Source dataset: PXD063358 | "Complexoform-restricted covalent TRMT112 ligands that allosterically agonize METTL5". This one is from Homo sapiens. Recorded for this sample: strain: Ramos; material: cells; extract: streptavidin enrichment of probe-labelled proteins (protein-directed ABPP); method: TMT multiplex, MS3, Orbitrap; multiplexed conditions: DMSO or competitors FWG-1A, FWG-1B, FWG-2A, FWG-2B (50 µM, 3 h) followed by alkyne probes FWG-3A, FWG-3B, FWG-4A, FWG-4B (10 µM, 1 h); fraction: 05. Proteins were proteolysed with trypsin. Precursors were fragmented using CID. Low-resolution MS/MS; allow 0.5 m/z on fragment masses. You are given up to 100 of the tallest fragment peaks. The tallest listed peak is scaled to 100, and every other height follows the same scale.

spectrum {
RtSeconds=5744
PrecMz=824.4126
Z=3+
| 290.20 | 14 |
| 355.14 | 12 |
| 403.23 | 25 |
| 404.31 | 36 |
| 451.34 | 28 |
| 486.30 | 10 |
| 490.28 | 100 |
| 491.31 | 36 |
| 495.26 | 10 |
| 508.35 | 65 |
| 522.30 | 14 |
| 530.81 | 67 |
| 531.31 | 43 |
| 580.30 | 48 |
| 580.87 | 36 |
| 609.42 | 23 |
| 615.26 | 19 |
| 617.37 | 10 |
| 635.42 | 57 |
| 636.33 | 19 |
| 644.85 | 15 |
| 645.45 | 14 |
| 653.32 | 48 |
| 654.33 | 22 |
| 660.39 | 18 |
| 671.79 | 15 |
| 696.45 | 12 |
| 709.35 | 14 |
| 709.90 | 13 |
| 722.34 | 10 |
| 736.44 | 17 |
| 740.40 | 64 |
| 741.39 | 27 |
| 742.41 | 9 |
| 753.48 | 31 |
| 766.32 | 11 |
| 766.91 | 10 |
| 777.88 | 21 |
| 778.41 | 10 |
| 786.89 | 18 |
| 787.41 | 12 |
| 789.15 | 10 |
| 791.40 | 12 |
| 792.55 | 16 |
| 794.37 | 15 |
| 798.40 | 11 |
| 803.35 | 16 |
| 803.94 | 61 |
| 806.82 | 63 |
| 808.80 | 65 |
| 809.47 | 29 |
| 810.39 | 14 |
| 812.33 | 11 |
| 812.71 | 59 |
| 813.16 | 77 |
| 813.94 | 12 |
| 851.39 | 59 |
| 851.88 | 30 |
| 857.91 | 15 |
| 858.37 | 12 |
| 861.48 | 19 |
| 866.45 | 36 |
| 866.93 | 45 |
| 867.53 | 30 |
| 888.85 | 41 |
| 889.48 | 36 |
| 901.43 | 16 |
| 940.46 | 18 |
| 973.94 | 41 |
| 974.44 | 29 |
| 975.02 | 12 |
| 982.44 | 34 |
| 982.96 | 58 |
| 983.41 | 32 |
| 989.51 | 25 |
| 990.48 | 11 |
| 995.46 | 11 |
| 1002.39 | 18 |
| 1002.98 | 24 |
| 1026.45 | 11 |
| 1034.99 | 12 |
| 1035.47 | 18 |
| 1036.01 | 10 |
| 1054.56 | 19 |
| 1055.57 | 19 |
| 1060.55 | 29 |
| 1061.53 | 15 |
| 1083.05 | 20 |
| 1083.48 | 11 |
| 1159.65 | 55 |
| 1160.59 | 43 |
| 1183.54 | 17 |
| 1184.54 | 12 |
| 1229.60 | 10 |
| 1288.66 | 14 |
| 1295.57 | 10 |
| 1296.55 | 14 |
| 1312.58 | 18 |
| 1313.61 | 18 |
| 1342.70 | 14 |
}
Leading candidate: [TMTpro]-VSGSPEQAVEENLSSYSLDR (0.99)
Modified residues: a TMTpro tag on the N-terminus; Precursor mass error: +0.5 ppm; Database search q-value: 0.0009; Source protein: Transforming acidic coiled-coil-containing protein 3 (TACC3, Q9Y6A5); Position in protein: 174-193; Measured neutral mass: 2470.216 Da; Residues whose order the peaks leave open: S2-S4, P5-E6, L13-S14, D19-R20
Assigned peaks: 290.20 (y2) | 403.23 (y3) | 404.31 (b1) | 490.28 (y4) | 617.37 (b4-H2O) | 635.42 (b4) | 644.85 (b10^2) | 653.32 (y5) | 654.33 (y5 iso1) | 709.35 (b11^2) | 722.34 (y6-H2O) | 740.40 (y6) | 741.39 (y6 iso1) | 766.32 (b12^2) | 861.48 (b6) | 866.93 (b14^2) | 940.46 (y8) | 989.51 (b7) | 990.48 (b7 iso1) | 1054.56 (y9) | 1060.55 (b8) | 1061.53 (b8 iso1) | 1159.65 (b9) | 1160.59 (b9 iso1) | 1183.54 (y10) | 1184.54 (y10 iso1) | 1288.66 (b10) | 1312.58 (y11) | 1313.61 (y11 iso1)